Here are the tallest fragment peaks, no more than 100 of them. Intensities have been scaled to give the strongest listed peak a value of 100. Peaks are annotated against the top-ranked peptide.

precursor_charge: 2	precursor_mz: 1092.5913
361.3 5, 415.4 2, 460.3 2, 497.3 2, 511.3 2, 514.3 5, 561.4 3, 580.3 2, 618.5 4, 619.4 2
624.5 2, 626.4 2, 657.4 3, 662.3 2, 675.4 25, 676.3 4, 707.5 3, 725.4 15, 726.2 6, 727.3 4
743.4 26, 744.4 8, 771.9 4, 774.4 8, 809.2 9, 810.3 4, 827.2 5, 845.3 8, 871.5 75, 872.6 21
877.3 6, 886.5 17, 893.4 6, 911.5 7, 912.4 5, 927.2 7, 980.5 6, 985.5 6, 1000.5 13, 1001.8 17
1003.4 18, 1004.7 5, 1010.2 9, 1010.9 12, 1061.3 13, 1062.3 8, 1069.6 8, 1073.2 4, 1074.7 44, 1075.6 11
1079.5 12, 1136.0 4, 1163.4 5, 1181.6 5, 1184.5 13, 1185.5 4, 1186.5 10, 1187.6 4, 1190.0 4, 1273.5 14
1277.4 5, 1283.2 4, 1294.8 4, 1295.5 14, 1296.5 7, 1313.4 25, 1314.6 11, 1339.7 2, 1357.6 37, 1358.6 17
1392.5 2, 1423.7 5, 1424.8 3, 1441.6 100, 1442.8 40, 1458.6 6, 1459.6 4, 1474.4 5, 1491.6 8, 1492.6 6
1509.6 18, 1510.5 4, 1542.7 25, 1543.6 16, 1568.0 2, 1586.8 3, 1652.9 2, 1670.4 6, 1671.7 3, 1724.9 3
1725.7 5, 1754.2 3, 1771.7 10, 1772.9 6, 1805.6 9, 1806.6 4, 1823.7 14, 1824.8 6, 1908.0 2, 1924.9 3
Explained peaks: 1186.5 = y12 | 1273.5 = y13 | 1441.6 = y15 | 1542.7 = y16 | 771.9 = y16 2+ | 1771.7 = y18 | 886.5 = y18 2+ | 514.3 = b5 | 743.4 = b7 | 911.5 = b9 | 1423.7 = y15-H2O | 1652.9 = y17-H2O | 725.4 = b7-H2O | 893.4 = b9-H2O | 980.5 = b10-H2O | 1079.5 = b11-H2O | 1069.6 = y11-H2O or a11 | 744.4 = b7 isotope | 912.4 = b9 isotope | 1187.6 = y12 isotope | 1424.8 = y15-H2O isotope | 1442.8 = y15 isotope | 1543.6 = y16 isotope | 1772.9 = y18 isotope
Candidates:
1. AVELTQTPASVEAAVGGTVTIK(ac) (80%)
2. (ac)-AVELTQTPASVEAAVGGTVTIK (10%)

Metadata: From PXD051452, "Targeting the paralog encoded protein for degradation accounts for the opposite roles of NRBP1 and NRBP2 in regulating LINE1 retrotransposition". Sample from Homo sapiens. CHAPS lysis, anti-NRBP1/2 or IgG immunoprecipitation on Protein G Dynabeads, 4–12% Bis-Tris gel, in-gel trypsin digestion; nanoLC C18 on LTQ Orbitrap XL (TOP5) or Orbitrap Elite (TOP25), data-dependent acquisition. Recorded for this sample: strain: MCF-7; material: cells; extract: immunoprecipitate, in-gel trypsin digest. The protease here was trypsin. Expect fragment mass errors of up to 0.5 m/z.